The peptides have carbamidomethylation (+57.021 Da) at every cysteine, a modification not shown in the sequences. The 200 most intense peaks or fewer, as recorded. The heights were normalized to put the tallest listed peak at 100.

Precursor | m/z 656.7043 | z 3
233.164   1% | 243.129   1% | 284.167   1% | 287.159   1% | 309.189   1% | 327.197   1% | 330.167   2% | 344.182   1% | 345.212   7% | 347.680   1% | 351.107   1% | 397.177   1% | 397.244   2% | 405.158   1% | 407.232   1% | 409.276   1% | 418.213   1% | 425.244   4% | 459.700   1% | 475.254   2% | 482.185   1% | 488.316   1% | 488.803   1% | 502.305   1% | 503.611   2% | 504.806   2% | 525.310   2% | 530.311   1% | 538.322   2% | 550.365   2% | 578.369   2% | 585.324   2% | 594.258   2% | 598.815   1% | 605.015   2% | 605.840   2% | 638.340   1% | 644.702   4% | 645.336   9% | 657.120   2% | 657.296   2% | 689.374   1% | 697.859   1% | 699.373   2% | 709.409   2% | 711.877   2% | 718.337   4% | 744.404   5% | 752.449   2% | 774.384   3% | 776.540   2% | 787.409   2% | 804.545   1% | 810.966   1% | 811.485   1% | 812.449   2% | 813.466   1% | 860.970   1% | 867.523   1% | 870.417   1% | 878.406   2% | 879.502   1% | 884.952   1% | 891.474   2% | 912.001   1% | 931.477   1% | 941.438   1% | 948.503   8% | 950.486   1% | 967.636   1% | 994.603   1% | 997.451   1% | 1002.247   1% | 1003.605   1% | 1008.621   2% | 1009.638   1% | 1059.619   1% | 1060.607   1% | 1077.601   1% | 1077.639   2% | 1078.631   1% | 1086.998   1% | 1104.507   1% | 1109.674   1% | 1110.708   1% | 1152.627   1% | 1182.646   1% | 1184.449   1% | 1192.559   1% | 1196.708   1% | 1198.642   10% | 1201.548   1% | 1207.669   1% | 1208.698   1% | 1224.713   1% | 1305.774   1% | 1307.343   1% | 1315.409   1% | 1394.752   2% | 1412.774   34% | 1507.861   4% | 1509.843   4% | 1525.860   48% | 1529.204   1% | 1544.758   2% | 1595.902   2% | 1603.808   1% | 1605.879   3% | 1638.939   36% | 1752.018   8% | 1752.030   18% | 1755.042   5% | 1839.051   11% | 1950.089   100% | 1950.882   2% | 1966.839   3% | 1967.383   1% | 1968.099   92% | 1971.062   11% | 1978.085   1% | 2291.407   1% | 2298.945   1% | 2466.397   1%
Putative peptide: ESLLLK[+86.0368]HIGFVYHPTK (90%)
Modified residues: hydroxyisobutyrylation on K6 | Explained intensity: 56% | Backbone bonds with an ion: 12 of 15 | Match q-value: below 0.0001 | Taxon: Mus musculus | Residues whose order the peaks leave open: H7-I8, Y12-H13, T15-K16
Annotation: 327.197 [y3-18] | 330.167 [b3] | 345.212 [y3] | 425.244 [b4-18] | 502.305 [b8-17(2+)] | 530.311 [b9-18(2+)] | 538.322 [b5-18] | 578.369 [internal LLK[+86.0368]H] | 645.336 [y5] | 744.404 [y6] | 752.449 [b6-18] | 810.966 [y13-18(2+)] | 812.449 [b13(2+)] | 860.970 [b14(2+)] | 867.523 [y14-18(2+)] | 891.474 [y7] | 931.477 [y8-17] | 948.503 [y8] | 1059.619 [b9-18] | 1060.607 [b9-17] | 1077.639 [b9] | 1196.708 [a10] | 1198.642 [y10] | 1207.669 [b10-17] | 1224.713 [b10] | 1305.774 [b11-18] | 1394.752 [y11-18] | 1412.774 [y11] | 1507.861 [y12-18] | 1525.860 [y12] | 1605.879 [b13-18] | 1638.939 [y13] | 1752.018 [y14] | 1839.051 [y15] | 1968.099 [parent]

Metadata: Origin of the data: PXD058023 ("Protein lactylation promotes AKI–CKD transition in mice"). Species of origin: Mus musculus. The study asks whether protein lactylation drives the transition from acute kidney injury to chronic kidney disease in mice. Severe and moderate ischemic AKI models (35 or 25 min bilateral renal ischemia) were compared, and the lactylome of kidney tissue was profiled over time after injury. Sample details: material: kidney. Digestion: trypsin. Instrument for these spectra: timsTOF Pro. Fragment m/z values are singly charged equivalents where a charge could be assigned, and as recorded otherwise.